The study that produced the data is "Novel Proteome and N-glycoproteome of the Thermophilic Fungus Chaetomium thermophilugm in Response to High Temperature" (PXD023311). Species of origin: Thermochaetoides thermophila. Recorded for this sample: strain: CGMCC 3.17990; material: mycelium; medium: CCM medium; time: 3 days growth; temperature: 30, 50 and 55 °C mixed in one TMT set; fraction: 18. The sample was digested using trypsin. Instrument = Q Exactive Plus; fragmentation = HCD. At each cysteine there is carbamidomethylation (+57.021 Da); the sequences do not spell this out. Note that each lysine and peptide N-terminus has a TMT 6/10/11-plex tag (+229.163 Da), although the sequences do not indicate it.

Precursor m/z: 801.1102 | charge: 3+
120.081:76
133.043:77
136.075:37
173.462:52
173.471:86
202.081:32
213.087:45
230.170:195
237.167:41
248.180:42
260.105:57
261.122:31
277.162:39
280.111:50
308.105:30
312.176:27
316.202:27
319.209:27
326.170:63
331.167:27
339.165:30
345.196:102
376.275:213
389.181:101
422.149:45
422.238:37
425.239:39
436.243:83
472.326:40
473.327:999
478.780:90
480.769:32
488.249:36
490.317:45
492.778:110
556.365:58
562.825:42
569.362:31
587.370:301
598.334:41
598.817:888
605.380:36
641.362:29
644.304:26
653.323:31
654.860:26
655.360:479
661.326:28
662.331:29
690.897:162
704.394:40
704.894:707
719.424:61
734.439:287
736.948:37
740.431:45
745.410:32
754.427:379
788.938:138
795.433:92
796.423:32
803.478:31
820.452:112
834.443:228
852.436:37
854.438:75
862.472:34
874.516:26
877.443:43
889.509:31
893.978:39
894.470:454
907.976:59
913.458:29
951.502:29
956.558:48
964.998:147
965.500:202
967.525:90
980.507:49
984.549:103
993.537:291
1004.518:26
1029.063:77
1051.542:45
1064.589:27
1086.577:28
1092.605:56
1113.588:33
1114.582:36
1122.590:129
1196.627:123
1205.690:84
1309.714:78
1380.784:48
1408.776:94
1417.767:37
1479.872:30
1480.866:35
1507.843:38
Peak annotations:
120.081 imm. F
133.043 imm. C(cam)
213.087 int PD
230.170 intact tag
237.167 y2 2+
260.105 int VC
280.111 int CF-CO
308.105 int CF
326.170 int IPD
331.167 b3 2+
345.196 b1
376.275 y1
422.149 int CFN
425.239 int PDLV
473.327 y2
492.778 b6 2+
569.362 y3-H2O
587.370 y3
598.817 b8 2+
644.304 b3-NH3
655.360 b9 2+
661.326 b3
704.894 b10 2+
734.439 y4
754.427 b11 2+
795.433 precursor-NH3 3+
834.443 b12 2+
854.438 b5-NH3
877.443 y5-NH3
894.470 y5
907.976 b13 2+
956.558 a6
964.998 b14 2+
965.500 b14 2+ iso1
967.525 b6-NH3
984.549 b6
993.537 y6
1004.518 b15-H2O 2+
1029.063 y15 2+
1092.605 y7
1196.627 b8
1205.690 y8
1309.714 b9
1380.784 a10
1408.776 b10
1417.767 y10
1507.843 b11
Potential peptides:
1) DCRPIIPDLVVCFNPK	near certain
Formula: C102[13C]8H179N25[15N]2O28S2 | Mass error: +1.0 ppm | Bonds covered: 11 of 15 | From protein: Putative 40S ribosomal protein (CTHT_0018890, G0S2Y0) | Residues: 957-972 | Species: Chaetomium thermophilum | Precursor neutral mass: 2400.309 Da